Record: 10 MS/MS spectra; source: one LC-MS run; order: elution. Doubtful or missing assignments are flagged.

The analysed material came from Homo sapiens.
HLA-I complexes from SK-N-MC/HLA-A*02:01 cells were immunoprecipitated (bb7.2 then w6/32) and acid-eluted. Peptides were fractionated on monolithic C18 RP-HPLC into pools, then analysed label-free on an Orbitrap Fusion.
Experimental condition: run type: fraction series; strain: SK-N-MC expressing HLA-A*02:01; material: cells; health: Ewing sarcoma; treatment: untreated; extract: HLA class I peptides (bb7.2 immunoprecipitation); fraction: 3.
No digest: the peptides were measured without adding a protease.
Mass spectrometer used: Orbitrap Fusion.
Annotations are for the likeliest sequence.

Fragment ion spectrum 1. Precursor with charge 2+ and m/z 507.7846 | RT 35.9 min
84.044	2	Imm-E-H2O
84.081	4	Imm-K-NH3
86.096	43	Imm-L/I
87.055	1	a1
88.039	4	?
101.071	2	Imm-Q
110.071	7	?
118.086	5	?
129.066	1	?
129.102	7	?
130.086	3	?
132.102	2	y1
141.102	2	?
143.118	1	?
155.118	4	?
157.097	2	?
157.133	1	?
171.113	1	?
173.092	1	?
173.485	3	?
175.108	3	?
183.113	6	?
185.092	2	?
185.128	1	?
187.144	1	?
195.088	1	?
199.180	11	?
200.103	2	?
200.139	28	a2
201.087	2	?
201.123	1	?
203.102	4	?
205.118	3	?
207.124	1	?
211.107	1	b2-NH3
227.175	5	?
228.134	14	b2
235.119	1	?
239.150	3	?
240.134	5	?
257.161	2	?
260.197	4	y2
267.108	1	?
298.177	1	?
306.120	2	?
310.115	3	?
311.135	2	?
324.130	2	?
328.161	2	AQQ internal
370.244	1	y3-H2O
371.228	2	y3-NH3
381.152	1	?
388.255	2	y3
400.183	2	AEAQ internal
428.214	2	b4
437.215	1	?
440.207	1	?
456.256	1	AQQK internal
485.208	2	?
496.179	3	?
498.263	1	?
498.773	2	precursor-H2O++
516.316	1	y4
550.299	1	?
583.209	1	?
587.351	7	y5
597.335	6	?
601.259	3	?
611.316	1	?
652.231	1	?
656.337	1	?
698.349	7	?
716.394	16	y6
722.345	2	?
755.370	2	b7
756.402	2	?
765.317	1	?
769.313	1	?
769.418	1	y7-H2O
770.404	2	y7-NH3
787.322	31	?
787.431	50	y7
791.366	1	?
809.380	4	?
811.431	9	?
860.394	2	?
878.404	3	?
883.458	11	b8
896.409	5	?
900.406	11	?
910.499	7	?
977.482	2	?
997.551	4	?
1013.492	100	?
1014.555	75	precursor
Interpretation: NLAEAQQKL
Match probability: 99%
Other possibilities: n/a
Precursor neutral mass: 1013.555 Da

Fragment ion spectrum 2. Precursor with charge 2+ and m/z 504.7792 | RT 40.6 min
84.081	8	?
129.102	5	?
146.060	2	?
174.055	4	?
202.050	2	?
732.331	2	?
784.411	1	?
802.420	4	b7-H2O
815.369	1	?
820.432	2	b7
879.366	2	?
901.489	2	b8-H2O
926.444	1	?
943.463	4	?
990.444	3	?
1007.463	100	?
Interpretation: RLQAYTSVA
Match probability: 60%
Other possibilities: n/a
Precursor neutral mass: 1007.544 Da

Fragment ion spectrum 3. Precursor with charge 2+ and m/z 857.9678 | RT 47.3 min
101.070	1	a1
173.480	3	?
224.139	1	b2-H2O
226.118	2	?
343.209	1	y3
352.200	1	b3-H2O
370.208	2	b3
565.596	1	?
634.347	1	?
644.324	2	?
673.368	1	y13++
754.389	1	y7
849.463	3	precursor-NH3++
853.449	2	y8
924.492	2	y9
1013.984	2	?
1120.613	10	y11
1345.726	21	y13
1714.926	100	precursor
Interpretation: QLQPQPVAVQGPEPAR
Match probability: 90%
Other possibilities: n/a
Precursor neutral mass: 1713.921 Da

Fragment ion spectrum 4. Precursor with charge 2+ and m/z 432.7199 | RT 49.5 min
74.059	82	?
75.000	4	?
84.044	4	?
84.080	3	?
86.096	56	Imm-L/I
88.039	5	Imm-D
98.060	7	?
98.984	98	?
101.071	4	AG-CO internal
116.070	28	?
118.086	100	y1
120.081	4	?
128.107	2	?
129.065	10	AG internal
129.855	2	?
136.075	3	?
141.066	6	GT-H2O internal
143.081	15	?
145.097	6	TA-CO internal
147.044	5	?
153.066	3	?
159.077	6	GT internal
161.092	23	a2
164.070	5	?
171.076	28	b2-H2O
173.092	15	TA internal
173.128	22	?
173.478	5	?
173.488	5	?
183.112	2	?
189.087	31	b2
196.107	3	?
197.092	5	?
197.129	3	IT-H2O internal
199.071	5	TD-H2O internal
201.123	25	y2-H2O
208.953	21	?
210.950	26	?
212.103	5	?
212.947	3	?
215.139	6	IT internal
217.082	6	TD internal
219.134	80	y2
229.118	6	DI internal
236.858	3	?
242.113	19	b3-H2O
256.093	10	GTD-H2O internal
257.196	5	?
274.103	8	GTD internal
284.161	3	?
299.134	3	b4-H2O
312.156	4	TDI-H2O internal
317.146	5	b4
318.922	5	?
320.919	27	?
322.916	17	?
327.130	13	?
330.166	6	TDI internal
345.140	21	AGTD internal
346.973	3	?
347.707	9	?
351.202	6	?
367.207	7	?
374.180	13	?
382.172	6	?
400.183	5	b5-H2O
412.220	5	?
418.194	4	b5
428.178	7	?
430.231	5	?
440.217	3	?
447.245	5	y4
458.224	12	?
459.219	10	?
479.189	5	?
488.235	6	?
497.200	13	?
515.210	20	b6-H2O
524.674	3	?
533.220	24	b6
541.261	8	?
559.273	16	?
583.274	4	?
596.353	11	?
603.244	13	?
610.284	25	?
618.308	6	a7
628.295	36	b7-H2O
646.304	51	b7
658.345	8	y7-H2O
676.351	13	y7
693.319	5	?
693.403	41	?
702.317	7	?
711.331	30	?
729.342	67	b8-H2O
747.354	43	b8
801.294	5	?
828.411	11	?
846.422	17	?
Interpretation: STAGTDITV
Match probability: 99%
Other possibilities: n/a
Precursor neutral mass: 863.425 Da

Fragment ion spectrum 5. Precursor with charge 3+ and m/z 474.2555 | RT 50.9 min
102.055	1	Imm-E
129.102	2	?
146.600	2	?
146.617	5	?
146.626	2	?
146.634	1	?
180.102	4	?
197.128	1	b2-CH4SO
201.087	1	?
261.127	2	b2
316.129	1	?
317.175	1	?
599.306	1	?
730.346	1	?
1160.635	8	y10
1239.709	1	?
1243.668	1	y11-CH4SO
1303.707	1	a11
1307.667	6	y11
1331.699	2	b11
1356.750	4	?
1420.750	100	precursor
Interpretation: LM[Oxidation]WELEKKSAVA
Match probability: 90%
Other possibilities: n/a
Precursor neutral mass: 1419.745 Da

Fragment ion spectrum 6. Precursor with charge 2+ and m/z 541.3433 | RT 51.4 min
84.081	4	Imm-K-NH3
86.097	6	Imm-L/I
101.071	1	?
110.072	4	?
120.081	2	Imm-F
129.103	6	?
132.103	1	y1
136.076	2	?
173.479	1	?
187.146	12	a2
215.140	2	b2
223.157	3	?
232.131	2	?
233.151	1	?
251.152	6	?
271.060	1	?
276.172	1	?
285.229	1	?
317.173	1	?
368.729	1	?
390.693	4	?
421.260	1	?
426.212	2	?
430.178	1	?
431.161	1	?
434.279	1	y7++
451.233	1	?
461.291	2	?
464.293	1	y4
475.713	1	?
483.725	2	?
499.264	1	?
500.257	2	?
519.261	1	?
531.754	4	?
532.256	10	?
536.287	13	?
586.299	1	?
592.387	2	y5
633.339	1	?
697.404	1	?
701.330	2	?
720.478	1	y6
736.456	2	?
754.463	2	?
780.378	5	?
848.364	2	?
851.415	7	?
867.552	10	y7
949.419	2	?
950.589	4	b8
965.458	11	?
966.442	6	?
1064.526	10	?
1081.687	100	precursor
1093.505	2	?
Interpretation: TIFKKGFKL
Match probability: 99%
Other possibilities: n/a
Precursor neutral mass: 1080.672 Da
Likely also present: HLLGDPM[Oxidation]ANV (2+), giving y2 232.13, b2 251.15, b4 421.26, b5 536.29, b6 633.34, b7 780.38, b8 851.42, b9 965.46

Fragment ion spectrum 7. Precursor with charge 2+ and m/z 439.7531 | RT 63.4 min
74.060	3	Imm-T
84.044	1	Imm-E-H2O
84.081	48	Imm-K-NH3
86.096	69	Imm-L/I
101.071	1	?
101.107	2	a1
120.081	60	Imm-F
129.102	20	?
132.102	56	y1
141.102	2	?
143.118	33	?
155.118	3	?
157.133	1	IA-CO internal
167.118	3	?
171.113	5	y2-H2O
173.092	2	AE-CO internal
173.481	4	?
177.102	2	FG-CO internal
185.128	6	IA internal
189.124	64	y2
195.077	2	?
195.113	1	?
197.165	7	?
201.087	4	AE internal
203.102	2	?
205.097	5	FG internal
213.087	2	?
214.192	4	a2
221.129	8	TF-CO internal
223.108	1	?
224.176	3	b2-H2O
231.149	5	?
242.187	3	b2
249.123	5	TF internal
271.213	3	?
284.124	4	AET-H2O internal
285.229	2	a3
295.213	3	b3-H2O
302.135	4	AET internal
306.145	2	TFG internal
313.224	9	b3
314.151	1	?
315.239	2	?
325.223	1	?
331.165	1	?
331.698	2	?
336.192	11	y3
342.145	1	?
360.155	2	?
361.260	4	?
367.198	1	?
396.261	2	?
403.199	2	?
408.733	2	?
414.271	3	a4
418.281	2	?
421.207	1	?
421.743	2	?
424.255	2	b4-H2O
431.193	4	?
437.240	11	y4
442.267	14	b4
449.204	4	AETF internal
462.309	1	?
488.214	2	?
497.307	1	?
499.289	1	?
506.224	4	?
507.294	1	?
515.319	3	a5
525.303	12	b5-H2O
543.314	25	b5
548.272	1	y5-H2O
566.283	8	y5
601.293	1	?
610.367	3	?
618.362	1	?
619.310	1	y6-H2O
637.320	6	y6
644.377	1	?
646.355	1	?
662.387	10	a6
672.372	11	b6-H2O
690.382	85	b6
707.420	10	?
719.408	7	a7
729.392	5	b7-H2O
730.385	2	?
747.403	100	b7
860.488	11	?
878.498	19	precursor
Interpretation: KIAETFGL
Match probability: 99%
Other possibilities: n/a
Precursor neutral mass: 877.492 Da

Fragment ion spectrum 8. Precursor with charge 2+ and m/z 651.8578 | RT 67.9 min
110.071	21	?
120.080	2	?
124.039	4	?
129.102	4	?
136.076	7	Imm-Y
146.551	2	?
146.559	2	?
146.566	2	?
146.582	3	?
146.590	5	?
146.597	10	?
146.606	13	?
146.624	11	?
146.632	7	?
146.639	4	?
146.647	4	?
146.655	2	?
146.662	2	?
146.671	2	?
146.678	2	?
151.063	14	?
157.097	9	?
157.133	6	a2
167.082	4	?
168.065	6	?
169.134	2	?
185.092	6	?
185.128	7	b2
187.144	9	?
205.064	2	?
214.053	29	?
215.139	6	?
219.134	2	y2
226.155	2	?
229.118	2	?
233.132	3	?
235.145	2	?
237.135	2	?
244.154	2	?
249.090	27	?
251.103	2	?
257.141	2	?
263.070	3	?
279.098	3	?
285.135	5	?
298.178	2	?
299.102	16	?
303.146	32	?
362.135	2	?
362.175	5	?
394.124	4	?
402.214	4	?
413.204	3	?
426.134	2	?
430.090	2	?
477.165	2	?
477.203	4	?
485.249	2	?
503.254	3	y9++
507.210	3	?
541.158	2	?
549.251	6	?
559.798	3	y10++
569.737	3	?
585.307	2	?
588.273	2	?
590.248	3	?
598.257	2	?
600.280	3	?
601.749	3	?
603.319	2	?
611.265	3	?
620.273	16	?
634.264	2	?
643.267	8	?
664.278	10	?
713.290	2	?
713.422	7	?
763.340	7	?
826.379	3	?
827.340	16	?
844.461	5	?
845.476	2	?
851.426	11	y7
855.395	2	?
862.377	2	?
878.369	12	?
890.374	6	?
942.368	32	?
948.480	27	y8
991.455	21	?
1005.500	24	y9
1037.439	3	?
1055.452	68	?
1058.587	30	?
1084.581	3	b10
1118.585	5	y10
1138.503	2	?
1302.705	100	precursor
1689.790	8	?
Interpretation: ALLGPPERSYSL
Match probability: 90%
Other possibilities: n/a
Precursor neutral mass: 1301.701 Da

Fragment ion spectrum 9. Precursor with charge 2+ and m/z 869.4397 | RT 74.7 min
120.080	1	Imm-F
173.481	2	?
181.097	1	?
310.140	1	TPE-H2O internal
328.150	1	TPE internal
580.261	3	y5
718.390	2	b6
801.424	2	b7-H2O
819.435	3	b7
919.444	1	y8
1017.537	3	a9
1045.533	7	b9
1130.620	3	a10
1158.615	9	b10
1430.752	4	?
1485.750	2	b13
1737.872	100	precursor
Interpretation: PRYTTVTPELPTEFS
Match probability: 90%
Other possibilities: n/a
Precursor neutral mass: 1736.865 Da

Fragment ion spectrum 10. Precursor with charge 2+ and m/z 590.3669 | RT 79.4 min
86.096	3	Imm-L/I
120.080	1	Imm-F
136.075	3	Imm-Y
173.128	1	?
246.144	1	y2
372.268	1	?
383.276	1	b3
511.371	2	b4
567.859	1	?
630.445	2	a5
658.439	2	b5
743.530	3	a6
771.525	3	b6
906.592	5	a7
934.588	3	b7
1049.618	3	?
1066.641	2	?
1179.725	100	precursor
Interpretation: RLIKFIYNI
Match probability: 90%
Other possibilities: n/a
Precursor neutral mass: 1178.719 Da